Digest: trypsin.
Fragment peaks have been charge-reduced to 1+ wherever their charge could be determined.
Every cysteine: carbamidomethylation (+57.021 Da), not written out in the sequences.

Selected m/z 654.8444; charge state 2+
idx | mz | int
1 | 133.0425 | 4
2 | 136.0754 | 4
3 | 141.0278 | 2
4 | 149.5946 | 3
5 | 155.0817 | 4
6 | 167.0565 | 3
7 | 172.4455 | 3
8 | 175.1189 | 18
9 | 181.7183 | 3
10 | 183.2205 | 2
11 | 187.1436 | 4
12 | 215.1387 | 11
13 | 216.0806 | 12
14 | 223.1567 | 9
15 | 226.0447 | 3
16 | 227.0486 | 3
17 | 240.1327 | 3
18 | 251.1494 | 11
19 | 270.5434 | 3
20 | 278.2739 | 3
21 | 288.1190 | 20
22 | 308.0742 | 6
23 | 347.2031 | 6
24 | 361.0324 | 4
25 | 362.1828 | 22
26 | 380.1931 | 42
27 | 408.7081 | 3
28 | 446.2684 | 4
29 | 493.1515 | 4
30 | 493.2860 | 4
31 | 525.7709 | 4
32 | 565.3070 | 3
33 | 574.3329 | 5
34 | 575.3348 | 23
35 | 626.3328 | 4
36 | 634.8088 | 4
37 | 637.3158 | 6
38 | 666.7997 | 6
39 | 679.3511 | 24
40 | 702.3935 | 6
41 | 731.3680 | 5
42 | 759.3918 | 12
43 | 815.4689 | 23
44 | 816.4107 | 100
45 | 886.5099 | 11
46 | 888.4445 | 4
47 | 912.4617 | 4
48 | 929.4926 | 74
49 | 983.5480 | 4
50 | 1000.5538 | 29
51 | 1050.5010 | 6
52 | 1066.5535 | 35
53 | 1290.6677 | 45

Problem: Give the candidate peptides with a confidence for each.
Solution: ELHLHNNYLR
ID confidence: confident

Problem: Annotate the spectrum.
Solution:
ion	m/z
immonium Y	136.0754
y1+	175.1189
a2+	215.1387
internal LH-CO	223.1567
internal LH	251.1494
b3-H2O+	362.1828
b3+	380.1931
y6++	408.7081
y4+	565.3070
y5+	679.3511
y6+	816.4107
y7-NH3+	912.4617
y7+	929.4926
y8+	1066.5535

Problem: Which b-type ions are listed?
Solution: b3.